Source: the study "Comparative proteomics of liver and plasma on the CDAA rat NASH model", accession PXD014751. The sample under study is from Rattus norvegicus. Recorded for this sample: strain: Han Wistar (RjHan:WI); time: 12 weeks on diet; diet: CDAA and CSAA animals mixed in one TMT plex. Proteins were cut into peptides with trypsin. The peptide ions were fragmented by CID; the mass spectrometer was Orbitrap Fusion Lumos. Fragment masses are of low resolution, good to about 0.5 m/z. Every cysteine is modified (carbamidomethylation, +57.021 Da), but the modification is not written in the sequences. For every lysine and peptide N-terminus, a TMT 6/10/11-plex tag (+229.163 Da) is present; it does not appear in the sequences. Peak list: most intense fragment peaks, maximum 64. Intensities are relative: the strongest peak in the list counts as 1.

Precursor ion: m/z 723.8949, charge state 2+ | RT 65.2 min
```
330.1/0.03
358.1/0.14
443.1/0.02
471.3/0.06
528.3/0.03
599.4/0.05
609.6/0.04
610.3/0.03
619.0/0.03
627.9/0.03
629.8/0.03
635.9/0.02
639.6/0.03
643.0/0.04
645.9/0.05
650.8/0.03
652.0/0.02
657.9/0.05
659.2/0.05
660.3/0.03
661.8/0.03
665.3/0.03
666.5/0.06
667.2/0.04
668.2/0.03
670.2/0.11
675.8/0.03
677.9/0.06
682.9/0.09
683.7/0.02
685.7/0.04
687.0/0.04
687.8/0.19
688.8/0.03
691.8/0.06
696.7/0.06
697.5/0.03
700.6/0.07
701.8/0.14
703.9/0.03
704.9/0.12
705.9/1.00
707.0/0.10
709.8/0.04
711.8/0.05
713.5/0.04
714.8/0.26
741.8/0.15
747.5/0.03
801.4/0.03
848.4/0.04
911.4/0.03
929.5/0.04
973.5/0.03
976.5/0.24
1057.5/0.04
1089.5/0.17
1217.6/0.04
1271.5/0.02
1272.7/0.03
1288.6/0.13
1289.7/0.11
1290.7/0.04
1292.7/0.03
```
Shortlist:
* QIGATTQQSQR, 99%
PTMs: only the fixed ones; Chemical formula: C56[13C]4H104N19[15N]O21; Monoisotopic mass: 1445.7789 Da; Matched intensity: 24%; Bonds covered: 8 of 10; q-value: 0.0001; Peptide ends: one end was not made by the enzyme; Residues whose order the peaks leave open: T6-Q7, S9-Q10
Peak assignments:
```
330.1/0.03 n/a
358.1/0.14 b1
443.1/0.02 n/a
471.3/0.06 b2
528.3/0.03 b3
599.4/0.05 b4
609.6/0.04 n/a
610.3/0.03 n/a
619.0/0.03 n/a
627.9/0.03 n/a
629.8/0.03 n/a
635.9/0.02 n/a
639.6/0.03 n/a
643.0/0.04 n/a
645.9/0.05 n/a
650.8/0.03 n/a
652.0/0.02 n/a
657.9/0.05 n/a
659.2/0.05 n/a
660.3/0.03 n/a
661.8/0.03 n/a
665.3/0.03 n/a
666.5/0.06 n/a
667.2/0.04 n/a
668.2/0.03 n/a
670.2/0.11 n/a
675.8/0.03 n/a
677.9/0.06 n/a
682.9/0.09 n/a
683.7/0.02 n/a
685.7/0.04 n/a
687.0/0.04 n/a
687.8/0.19 n/a
688.8/0.03 n/a
691.8/0.06 n/a
696.7/0.06 n/a
697.5/0.03 n/a
700.6/0.07 n/a
701.8/0.14 n/a
703.9/0.03 n/a
704.9/0.12 n/a
705.9/1.00 n/a
707.0/0.10 n/a
709.8/0.04 n/a
711.8/0.05 n/a
713.5/0.04 n/a
714.8/0.26 p-H2O++
741.8/0.15 n/a
747.5/0.03 y6
801.4/0.03 n/a
848.4/0.04 y7
911.4/0.03 b7-H2O
929.5/0.04 b7
973.5/0.03 n/a
976.5/0.24 y9
1057.5/0.04 b8
1089.5/0.17 y10
1217.6/0.04 n/a
1271.5/0.02 n/a
1272.7/0.03 b10
1288.6/0.13 n/a
1289.7/0.11 n/a
1290.7/0.04 n/a
1292.7/0.03 n/a
```